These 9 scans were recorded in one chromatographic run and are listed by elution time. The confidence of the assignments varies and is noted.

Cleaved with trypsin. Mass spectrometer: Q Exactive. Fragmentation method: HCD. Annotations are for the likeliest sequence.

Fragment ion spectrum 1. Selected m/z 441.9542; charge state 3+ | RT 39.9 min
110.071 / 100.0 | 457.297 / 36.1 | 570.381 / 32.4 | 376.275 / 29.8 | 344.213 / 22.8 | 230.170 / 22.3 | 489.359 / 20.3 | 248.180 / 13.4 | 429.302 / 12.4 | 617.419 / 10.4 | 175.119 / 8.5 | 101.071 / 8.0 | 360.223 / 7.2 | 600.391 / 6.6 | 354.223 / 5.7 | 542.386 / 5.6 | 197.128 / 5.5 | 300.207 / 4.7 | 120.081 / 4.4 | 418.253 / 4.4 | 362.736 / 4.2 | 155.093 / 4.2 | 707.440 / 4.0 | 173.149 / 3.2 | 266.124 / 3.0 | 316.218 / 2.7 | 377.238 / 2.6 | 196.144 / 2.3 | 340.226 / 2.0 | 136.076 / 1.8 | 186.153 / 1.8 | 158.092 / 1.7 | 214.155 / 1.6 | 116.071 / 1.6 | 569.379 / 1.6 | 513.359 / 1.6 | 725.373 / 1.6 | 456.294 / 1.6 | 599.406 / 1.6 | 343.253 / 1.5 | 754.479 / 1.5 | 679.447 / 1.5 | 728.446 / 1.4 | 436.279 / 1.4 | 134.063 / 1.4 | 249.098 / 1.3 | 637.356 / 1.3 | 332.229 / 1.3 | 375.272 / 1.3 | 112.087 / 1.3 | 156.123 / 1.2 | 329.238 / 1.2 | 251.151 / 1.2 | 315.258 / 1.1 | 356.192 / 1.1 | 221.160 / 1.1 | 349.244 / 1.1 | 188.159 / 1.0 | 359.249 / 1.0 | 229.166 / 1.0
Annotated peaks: y1 (376.28), y2 (489.36), y3 (617.42), y4 (754.48), b1 (344.21), b2 (457.30), b3 (570.38), b4 (707.44), b4²⁺ (354.22), b5²⁺ (418.25), y1-NH3 (359.25), y3-H2O (599.41), y3-NH3 (600.39), a1 (316.22), a2 (429.30), a3 (542.39), a4 (679.45), prec-NH3³⁺ (436.28), internal-LH (251.15), internal-HQ (266.12), Imm-Q (101.07), Imm-H (110.07), whole tag (230.17)
Ranked matches:
1) [+229.1629]-NLLHQIK[+229.1629], probability 0.90
Modifications: a TMT 6/10/11-plex tag on the N-terminus and a TMT 6/10/11-plex tag on K7; Formula: C55[13C]8H108N14[15N]2O14; Theoretical neutral mass: 1322.8440 Da; Mass error: -2.4 ppm

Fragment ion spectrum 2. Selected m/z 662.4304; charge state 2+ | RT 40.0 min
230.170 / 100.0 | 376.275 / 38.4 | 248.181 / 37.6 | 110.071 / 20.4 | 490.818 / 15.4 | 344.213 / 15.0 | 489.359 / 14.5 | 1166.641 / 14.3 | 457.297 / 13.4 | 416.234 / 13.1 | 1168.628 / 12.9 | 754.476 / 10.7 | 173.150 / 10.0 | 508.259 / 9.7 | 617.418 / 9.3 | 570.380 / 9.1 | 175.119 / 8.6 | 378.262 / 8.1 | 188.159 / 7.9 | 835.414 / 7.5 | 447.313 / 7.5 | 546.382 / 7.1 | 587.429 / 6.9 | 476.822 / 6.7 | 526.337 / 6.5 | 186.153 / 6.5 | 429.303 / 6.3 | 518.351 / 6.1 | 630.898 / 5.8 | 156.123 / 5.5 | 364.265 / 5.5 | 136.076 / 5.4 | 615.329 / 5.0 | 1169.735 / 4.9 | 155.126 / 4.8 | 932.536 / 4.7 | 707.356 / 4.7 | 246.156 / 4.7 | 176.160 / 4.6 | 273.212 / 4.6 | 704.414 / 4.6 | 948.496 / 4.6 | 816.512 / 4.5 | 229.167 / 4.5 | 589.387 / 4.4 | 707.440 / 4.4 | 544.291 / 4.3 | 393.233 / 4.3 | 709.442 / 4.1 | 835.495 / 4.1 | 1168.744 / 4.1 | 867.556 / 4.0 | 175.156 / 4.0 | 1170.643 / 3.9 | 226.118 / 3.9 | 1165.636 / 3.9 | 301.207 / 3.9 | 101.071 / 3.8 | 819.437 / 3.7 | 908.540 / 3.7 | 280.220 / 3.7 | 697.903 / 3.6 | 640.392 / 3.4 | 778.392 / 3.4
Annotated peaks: y1 (376.28), y2 (489.36), y3 (617.42), y4 (754.48), y5 (867.56), b1 (344.21), b2 (457.30), b3 (570.38), b4 (707.44), b5 (835.50), a2 (429.30), Imm-Q (101.07), Imm-H (110.07), whole tag (230.17)
Ranked matches:
1) [+229.1629]-NLLHQIK[+229.1629], probability 0.85
2) another sequence or form, probability 0.15
Modifications: a TMT 6/10/11-plex tag on the N-terminus and a TMT 6/10/11-plex tag on K7; Formula: C55[13C]8H108N14[15N]2O14; Theoretical neutral mass: 1322.8440 Da; Mass error: +1.7 ppm
Looks chimeric with: [+229.1629]-K[+229.1629]PAPQALDDAAAK[+229.1629] (3+, m/z 661.73): y2 (447.31), y3 (518.35), y4 (589.39), y5 (704.41), y6 (819.44)

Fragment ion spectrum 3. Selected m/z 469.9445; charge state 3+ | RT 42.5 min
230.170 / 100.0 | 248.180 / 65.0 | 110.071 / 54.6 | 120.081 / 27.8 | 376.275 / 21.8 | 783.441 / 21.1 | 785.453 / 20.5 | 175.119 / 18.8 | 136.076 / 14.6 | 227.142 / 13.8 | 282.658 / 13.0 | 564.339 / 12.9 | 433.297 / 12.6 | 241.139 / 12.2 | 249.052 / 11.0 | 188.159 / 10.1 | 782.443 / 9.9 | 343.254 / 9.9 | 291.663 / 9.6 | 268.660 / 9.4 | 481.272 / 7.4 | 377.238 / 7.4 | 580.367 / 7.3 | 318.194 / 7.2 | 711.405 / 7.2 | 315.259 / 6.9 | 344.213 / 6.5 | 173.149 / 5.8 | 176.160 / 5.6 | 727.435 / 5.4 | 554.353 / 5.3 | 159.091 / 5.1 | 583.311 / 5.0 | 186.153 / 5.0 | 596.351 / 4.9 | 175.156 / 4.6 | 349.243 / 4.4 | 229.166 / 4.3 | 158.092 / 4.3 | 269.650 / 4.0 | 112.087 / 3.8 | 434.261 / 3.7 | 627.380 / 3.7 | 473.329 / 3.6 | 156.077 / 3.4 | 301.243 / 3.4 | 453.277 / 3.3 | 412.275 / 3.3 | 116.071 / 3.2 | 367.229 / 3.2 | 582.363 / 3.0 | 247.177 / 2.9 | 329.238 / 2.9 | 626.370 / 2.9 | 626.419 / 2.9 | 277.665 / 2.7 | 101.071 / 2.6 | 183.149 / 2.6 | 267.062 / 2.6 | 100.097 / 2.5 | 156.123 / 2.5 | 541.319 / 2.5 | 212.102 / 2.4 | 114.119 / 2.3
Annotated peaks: y1 (376.28), y2 (433.30), y3 (580.37), y4 (727.44), b2 (344.21), b3 (481.27), b3²⁺ (241.14), b4²⁺ (291.66), b4-H2O²⁺ (282.66), a3 (453.28), Imm-H (110.07), Imm-F (120.08), whole tag (230.17)
Ranked matches:
1) [+229.1629]-GGHTVFFGK[+229.1629], probability 0.90
Modifications: a TMT 6/10/11-plex tag on the N-terminus and a TMT 6/10/11-plex tag on K9; Formula: C61[13C]8H104N14[15N]2O15; Theoretical neutral mass: 1406.8076 Da; Mass error: +2.9 ppm

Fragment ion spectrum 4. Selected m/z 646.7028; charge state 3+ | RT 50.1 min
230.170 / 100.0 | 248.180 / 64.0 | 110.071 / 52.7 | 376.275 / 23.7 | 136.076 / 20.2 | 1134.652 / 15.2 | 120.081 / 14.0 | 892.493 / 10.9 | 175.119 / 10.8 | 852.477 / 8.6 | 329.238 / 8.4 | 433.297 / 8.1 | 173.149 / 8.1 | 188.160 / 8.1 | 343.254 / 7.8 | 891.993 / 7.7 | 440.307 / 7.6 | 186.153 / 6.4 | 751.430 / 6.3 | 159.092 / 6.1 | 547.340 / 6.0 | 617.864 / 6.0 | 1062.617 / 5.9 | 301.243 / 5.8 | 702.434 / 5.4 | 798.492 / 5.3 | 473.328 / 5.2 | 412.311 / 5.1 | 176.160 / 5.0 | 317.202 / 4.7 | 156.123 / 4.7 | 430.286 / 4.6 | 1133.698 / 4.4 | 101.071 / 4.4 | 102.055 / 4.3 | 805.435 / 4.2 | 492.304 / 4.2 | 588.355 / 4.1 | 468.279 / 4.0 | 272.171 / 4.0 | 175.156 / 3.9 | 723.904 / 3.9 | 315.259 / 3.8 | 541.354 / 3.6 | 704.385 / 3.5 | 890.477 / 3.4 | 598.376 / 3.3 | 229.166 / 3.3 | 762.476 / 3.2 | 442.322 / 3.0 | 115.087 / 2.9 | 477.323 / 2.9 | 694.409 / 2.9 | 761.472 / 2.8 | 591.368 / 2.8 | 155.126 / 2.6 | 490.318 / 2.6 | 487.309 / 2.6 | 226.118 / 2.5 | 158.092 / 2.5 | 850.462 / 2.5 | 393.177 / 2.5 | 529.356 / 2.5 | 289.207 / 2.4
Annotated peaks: y1 (376.28), y2 (433.30), y6²⁺ (617.86), y8²⁺ (723.90), y9²⁺ (805.44), b1 (329.24), b2 (492.30), b4 (704.39), a1 (301.24), Imm-E (102.06), Imm-Y (136.08), Imm-W (159.09), whole tag (230.17)
Ranked matches:
1) [+229.1629]-VYPDK[+229.1629]EWEGK[+229.1629], probability 0.60
2) another sequence or form, probability 0.40

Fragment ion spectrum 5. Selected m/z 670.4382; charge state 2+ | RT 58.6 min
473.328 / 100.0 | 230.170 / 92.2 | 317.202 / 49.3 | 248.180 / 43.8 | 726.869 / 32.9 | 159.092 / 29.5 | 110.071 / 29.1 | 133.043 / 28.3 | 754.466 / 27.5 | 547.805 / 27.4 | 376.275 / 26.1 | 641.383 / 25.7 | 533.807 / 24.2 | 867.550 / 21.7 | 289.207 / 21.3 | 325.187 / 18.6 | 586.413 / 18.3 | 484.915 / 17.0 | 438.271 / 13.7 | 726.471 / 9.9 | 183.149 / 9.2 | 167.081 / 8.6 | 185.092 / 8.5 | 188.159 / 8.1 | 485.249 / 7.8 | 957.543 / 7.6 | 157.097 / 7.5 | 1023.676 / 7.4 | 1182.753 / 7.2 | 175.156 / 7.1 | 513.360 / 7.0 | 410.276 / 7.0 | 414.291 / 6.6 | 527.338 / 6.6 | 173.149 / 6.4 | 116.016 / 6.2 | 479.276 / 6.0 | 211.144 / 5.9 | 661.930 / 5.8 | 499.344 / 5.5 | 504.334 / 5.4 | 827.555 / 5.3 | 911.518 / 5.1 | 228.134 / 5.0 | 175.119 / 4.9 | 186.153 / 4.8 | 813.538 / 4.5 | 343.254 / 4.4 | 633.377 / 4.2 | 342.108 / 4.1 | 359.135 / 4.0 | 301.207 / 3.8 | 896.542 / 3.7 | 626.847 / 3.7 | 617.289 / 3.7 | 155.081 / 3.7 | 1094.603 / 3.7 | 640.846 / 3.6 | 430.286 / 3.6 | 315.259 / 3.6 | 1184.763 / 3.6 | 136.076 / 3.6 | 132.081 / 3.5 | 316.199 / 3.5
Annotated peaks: y1 (376.28), y2 (473.33), y3 (586.41), y5 (813.54), b1 (343.25), b3 (527.34), b4 (641.38), b5 (754.47), b6 (867.55), a1 (315.26), a3 (499.34), a5 (726.47), prec-NH3²⁺ (661.93), internal-NLIP (438.27), whole tag (230.17)
Ranked matches:
1) [+229.1629]-IPSNLIPK[+229.1629], probability 0.80
2) another sequence or form, probability 0.20

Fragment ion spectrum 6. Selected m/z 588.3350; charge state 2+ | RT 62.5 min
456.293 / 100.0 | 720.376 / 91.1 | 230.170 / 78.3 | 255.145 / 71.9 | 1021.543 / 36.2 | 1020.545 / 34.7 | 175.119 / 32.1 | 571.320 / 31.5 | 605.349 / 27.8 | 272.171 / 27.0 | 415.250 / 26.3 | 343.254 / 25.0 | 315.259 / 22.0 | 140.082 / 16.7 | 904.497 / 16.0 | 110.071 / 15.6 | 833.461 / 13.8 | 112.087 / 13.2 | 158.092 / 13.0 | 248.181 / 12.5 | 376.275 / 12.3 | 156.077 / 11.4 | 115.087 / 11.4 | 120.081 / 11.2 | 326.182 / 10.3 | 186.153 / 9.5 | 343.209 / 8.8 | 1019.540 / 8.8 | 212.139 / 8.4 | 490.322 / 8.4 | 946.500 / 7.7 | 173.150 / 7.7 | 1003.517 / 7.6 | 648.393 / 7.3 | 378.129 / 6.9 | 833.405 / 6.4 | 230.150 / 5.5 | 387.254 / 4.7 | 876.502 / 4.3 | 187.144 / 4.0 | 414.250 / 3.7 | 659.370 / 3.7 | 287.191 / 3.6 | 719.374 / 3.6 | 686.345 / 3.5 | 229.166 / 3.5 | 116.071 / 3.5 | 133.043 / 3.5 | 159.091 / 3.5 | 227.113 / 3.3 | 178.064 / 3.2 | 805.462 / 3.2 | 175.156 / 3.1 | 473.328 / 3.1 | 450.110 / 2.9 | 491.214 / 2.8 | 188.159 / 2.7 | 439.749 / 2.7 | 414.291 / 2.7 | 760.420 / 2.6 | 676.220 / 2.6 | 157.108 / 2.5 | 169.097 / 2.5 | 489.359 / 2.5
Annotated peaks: y1 (175.12), y2 (272.17), y3 (343.21), y4 (456.29), y5 (571.32), y6 (686.35), b1 (343.25), b2 (490.32), b3 (605.35), b4 (720.38), b5 (833.46), b6 (904.50), y1-H2O (157.11), y1-NH3 (158.09), y2-NH3 (255.15), y3-NH3 (326.18), a1 (315.26), a5 (805.46), a6 (876.50), internal-AP (169.10), internal-FDD (378.13), internal-FDDI (491.21), Imm-R-NH3 (112.09), Imm-F (120.08), whole tag (230.17)
Ranked matches:
1) [+229.1629]-LFDDIAPR, probability 0.99
Modifications: a TMT 6/10/11-plex tag on the N-terminus; Formula: C51[13C]4H87N12[15N]O15; Theoretical neutral mass: 1174.6549 Da; Mass error: +0.5 ppm

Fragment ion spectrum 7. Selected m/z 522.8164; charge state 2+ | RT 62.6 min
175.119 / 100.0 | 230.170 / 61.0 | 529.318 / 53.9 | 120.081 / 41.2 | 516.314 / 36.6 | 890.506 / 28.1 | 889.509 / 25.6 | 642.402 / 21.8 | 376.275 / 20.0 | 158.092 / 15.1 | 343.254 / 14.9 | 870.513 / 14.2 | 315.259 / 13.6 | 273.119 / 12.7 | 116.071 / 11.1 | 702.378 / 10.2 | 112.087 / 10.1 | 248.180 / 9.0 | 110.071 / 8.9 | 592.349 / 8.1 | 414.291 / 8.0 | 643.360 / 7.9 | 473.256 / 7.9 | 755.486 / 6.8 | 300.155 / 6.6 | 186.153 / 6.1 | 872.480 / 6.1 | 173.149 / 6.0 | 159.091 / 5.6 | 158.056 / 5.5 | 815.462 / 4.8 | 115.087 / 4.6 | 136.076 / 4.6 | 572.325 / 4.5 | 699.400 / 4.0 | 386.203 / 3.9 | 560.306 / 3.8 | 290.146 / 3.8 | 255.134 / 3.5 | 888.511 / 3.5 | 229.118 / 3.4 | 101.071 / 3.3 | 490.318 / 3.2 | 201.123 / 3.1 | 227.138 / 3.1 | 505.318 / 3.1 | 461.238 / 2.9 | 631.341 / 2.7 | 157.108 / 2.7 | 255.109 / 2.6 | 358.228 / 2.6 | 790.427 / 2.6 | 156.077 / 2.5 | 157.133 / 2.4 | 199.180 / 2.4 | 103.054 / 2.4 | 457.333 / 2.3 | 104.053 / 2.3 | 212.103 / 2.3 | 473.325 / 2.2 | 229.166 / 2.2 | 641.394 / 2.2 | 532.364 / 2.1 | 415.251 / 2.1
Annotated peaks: y1 (175.12), y2 (290.15), y4 (516.31), y5 (631.34), y6 (702.38), b1 (343.25), b2 (414.29), b3 (529.32), b4 (642.40), b5 (755.49), b6 (870.51), y1-H2O (157.11), y1-NH3 (158.09), y2-NH3 (273.12), y3-NH3 (386.20), a1 (315.26), internal-DL-CO (201.12), internal-DL (229.12), internal-ADL (300.16), Imm-R-NH3 (112.09), whole tag (230.17)
Ranked matches:
1) [+229.1629]-IADLLDR, probability 0.95
Modifications: a TMT 6/10/11-plex tag on the N-terminus; Formula: C43[13C]4H82N11[15N]O14; Theoretical neutral mass: 1043.6178 Da; Mass error: +0.4 ppm

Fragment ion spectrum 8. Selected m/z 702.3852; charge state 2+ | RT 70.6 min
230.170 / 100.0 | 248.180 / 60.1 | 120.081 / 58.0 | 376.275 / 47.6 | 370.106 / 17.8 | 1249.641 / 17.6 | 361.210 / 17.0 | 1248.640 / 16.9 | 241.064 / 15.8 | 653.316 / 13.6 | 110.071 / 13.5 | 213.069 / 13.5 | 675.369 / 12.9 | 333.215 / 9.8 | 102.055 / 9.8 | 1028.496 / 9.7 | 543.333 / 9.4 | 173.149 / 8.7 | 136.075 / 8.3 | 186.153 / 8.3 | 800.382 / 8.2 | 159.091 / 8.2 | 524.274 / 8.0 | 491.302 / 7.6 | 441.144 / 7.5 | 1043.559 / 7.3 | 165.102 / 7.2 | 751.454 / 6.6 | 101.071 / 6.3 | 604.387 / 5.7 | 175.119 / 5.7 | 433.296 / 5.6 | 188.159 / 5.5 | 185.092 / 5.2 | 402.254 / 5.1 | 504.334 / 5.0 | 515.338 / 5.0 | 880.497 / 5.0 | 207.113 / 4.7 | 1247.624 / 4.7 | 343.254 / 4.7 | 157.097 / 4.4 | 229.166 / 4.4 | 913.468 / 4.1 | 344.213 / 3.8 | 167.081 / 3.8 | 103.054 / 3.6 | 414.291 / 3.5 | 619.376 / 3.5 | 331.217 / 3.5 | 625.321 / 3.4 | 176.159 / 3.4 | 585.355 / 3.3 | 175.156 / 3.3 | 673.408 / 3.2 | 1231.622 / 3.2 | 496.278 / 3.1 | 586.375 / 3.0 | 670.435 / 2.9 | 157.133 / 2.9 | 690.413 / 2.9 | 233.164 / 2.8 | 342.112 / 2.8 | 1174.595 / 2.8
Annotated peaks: y1 (376.28), y2 (491.30), y3 (604.39), y4 (751.45), y5 (880.50), y6 (1043.56), b1 (361.21), b2 (524.27), b3 (653.32), b4 (800.38), b5 (913.47), b6 (1028.50), y3-H2O (586.38), a1 (333.22), a2 (496.28), a3 (625.32), Imm-E (102.06), Imm-F (120.08), Imm-Y (136.08), whole tag (230.17)
Ranked matches:
1) [+229.1629]-MYEFLDK[+229.1629], probability 0.99
Modifications: a TMT 6/10/11-plex tag on the N-terminus and a TMT 6/10/11-plex tag on K7; Formula: C60[13C]8H104N10[15N]2O17S; Theoretical neutral mass: 1402.7572 Da; Mass error: -1.0 ppm

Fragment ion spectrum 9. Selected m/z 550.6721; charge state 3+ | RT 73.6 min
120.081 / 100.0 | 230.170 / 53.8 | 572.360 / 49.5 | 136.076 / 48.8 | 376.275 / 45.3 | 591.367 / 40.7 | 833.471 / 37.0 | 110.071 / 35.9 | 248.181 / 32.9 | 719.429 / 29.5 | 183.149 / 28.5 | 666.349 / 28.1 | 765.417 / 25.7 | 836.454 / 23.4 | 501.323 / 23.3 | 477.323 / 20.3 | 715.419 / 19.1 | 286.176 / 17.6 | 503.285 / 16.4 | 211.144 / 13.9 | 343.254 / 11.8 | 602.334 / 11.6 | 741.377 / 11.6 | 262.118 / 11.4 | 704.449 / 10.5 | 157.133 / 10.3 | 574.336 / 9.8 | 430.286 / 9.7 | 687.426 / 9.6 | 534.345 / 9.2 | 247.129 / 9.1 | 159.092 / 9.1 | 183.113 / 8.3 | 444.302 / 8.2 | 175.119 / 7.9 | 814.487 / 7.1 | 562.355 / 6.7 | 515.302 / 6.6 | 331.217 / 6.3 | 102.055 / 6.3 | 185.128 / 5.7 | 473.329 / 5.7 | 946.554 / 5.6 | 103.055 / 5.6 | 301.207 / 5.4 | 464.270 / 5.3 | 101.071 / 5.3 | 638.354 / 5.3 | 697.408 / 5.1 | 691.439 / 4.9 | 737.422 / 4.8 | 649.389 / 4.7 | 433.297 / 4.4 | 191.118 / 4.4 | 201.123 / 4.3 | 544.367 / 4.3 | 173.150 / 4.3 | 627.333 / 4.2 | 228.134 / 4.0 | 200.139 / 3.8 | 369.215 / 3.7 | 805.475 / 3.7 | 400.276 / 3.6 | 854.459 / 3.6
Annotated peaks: y1 (376.28), y2 (477.32), y3 (591.37), y4 (704.45), b1 (331.22), b2 (430.29), b3 (501.32), b4 (572.36), b5 (719.43), b6 (833.47), b7 (946.55), y3-NH3 (574.34), y4-NH3 (687.43), a3 (473.33), a4 (544.37), a6 (805.48), internal-NL-CO (200.14), internal-NL (228.13), internal-FN (262.12), Imm-F (120.08), whole tag (230.17)
Ranked matches:
1) [+229.1629]-TVAAFNLLNTK[+229.1629], probability 0.99
Modifications: a TMT 6/10/11-plex tag on the N-terminus and a TMT 6/10/11-plex tag on K11; Formula: C70[13C]8H130N16[15N]2O20; Theoretical neutral mass: 1648.9918 Da; Mass error: +1.6 ppm